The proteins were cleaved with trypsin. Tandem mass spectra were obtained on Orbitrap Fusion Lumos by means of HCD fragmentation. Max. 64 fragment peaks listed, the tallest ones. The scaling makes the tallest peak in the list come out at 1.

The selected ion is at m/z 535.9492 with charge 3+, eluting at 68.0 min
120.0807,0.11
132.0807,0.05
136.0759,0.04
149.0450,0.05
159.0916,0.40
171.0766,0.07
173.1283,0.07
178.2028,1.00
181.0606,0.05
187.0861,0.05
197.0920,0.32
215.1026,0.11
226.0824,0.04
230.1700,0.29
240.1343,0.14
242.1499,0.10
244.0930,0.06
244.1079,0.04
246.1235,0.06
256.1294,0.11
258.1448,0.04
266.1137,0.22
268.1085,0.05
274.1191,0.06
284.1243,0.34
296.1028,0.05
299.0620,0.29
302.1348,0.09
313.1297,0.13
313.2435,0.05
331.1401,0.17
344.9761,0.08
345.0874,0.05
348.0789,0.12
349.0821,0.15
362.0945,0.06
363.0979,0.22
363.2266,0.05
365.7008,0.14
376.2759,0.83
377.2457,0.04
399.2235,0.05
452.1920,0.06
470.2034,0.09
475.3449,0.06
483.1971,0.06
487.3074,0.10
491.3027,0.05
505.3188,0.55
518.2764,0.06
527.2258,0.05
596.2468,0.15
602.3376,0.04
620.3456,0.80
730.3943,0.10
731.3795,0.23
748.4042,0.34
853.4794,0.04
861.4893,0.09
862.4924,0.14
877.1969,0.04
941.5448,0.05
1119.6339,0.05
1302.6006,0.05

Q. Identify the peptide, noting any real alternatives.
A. [+42.0106]-ATSWGSILQDEK[+229.1629]
Certainty: secure

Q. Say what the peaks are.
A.
mz,ion
376.2759,y_1
505.3188,y_2
620.3456,y_3
748.4042,y_4
861.4893,y_5
215.1026,b_2
302.1348,b_3
487.3074,y_2-H2O
602.3376,y_3-H2O
730.3943,y_4-H2O
731.3795,y_4-NH3
365.7008,y_4-H2O^2
197.0920,b_2-H2O
284.1243,b_3-H2O
470.2034,b_4-H2O
527.2258,b_5-H2O
240.1343,internal-GSI-H2O
242.1499,internal-LQ
244.0930,internal-QD
244.1079,internal-WG
246.1235,internal-SW-CO
258.1448,internal-GSI
274.1191,internal-SW
313.1297,internal-SWG-H2O
331.1401,internal-SWG
159.0916,imm. W
230.1700,intact tag

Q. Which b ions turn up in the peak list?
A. b2 and b3.

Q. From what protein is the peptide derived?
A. Glutathione synthetase (Gss, P51855), residues 2 to 13.

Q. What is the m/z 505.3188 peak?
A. Assignment for m/z 505.3188: y_2, i.e. the last 2 residues (EK), charge 1+.

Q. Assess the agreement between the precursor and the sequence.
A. The computed m/z is 535.9489; the error is therefore +0.5 ppm.